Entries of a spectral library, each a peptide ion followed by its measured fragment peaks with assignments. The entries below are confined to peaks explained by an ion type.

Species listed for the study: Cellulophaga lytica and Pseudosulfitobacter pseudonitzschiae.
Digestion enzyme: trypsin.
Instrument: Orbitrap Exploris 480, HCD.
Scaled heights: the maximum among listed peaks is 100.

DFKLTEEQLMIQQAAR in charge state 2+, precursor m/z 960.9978
120.081	6	imm F
175.119	14	y1
235.108	14	a2
246.156	8	y2
263.103	5	b2
276.170	7	internal-FK
317.193	12	y3
373.187	9	b3-H2O
391.195	20	b3
445.252	18	y4
476.288	7	a4
486.271	29	b4-H2O
504.281	62	b4
573.310	42	y5
587.321	7	b5-H2O
605.331	19	b5
686.394	35	y6
716.361	7	b6-H2O
734.374	12	b6
817.436	53	y7
829.949	33	y14(2+)
830.452	39	y14(2+) isotope
845.401	7	b7-H2O
863.408	9	b7
903.489	16	y15(2+)
903.983	20	y15(2+) isotope
930.520	39	y8
951.992	14	precursor-H2O(2+)
952.490	32	precursor-NH3(2+)
991.468	7	b8
1041.560	5	y9-NH3
1058.578	44	y9
1104.563	7	b9
1187.621	49	y10
1235.608	8	b10
1316.663	47	y11
1348.688	6	b11
1400.694	5	y12-NH3
1417.715	100	y12
1530.796	47	y13
ID confidence: high

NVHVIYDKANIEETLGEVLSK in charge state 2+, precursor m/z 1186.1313
110.071	15	imm H
129.102	12	y1-H2O
186.124	7	a2
234.145	17	y2
237.135	12	internal-VH
333.167	22	b3-H2O
347.229	31	y3
350.219	7	internal-HVI
351.177	78	b3
446.299	26	y4
450.244	100	b4
563.330	57	b5
632.363	28	y6
726.396	21	b6
745.444	13	y7
813.900	9	b14(2+)
814.419	12	y15-H2O(2+)
841.427	33	b7
846.489	13	y8
898.951	7	b16(2+)
963.492	30	b17(2+)
969.509	12	b8
1013.015	21	b18(2+)
1040.545	10	b9
1069.568	13	b19(2+)
1079.582	33	y19(2+)
1104.574	23	y10
1113.057	11	b20(2+)
1154.597	13	b10
1177.123	18	precursor-H2O(2+)
1177.617	44	precursor-NH3(2+)
1331.708	21	y12
1396.726	10	b12
1402.732	22	y13
1530.831	12	y14
1645.869	15	y15
1808.942	23	y16
1921.988	13	y17
ID confidence: high

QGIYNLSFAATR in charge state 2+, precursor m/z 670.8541
101.071	5	a1
136.076	40	imm Y
158.093	3	a2
168.077	13	b2-H2O
169.061	3	b2-NH3
175.119	7	y1
186.087	25	b2
259.140	2	y2-NH3
271.179	3	a3
276.168	5	y2
278.114	13	internal-YN
281.161	8	b3-H2O
282.145	10	b3-NH3
299.172	35	b3
330.179	2	y3-NH3
347.204	8	y3
391.198	4	internal-IYN
418.241	15	y4
434.237	2	a4
444.222	4	b4-H2O
445.211	7	b4-NH3
462.238	2	b4
558.265	3	b5-H2O
559.252	12	b5-NH3
565.310	27	y5
576.278	2	b5
634.329	2	y6-H2O
652.342	87	y6
661.847	100	precursor-H2O(2+)
747.419	3	y7-H2O
765.426	43	y7
861.455	2	y8-H2O
862.438	9	y8-NH3
879.470	64	y8
1025.501	6	y9-NH3
1042.533	86	y9
1155.615	15	y10
1212.637	12	y11
ID confidence: high

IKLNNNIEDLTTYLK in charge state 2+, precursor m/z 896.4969
129.102	100	y1-H2O
130.087	6	y1-NH3
136.076	21	imm Y
147.113	22	y1
187.145	6	internal-LT-CO
215.139	7	internal-LT
242.186	27	b2
260.197	20	y2
337.262	5	b3-H2O
355.271	15	b3
423.259	15	y3
456.221	7	internal-LNNN
524.309	14	y4
625.357	17	y5
676.362	10	b12-H2O(2+)
680.376	6	b6-NH3
738.443	16	y6
810.486	6	b7
831.445	6	y14-NH3(2+)
839.955	33	y14(2+)
853.471	16	y7
887.490	12	precursor-H2O(2+)
887.988	26	precursor-NH3(2+)
982.509	35	y8
1054.553	13	b9
1095.591	18	y9
1167.634	6	b10
1209.639	17	y10
1250.665	7	b11-H2O
1268.680	5	b11
1323.678	19	y11
1369.731	6	b12
1437.723	34	y12
1532.788	7	b13
1550.809	35	y13
ID confidence: high

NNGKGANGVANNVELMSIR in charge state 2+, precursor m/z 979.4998
175.120	14	y1
186.125	13	internal-GK
229.092	25	b2
286.114	10	b3
375.234	23	y3
397.183	10	b4-NH3
471.233	10	b5
506.277	20	y4
542.266	21	b6
619.361	23	y5
656.311	12	b7
748.407	22	y6
836.948	18	y16(2+)
837.443	23	y16(2+) isotope
847.476	13	y7
865.457	28	y17(2+)
961.519	33	y8
970.492	18	precursor-H2O(2+)
970.991	100	precursor-NH3(2+)
1075.558	25	y9
1146.597	67	y10
1245.654	10	y11
1302.687	38	y12
1416.731	31	y13
1487.780	14	y14
1488.781	18	y14 isotope
1544.791	60	y15
ID confidence: high